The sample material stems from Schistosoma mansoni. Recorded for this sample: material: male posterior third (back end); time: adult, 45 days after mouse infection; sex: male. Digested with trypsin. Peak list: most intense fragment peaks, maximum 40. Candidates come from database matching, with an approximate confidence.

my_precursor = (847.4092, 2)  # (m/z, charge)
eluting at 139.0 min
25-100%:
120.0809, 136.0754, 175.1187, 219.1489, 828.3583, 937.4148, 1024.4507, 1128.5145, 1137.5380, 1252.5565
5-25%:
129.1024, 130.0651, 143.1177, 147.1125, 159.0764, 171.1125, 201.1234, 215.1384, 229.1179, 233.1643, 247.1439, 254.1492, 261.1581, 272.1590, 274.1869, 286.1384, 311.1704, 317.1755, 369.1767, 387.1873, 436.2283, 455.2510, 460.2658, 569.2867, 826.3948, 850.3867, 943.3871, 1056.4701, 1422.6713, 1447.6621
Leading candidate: GLTGLDLSSC[Carbamidomethyl]TEWVR
Confidence: 90%
Runners-up: nothing close
Share of listed intensity explained: 55%
Backbone bonds with an ion: 10 of 14
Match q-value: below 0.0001
Protein: Putative p30 dbc protein (G4VSY1)
Protein positions: 280-294
Measured neutral mass: 1692.804 Da
Peak assignments: y1 175.1187; y2 274.1869; y3 460.2658; y6 850.3867; y7 937.4148; y8 1024.4507; y9 1137.5380; y10 1252.5565; y12 1422.6713; b2 171.1125; b3 272.1590; b3-H2O 254.1492; b4-H2O 311.1704; a2 143.1177; internal TG 159.0764; internal LS 201.1234; internal LT 215.1384; internal LD 229.1179; internal GLD 286.1384; internal TGLD 387.1873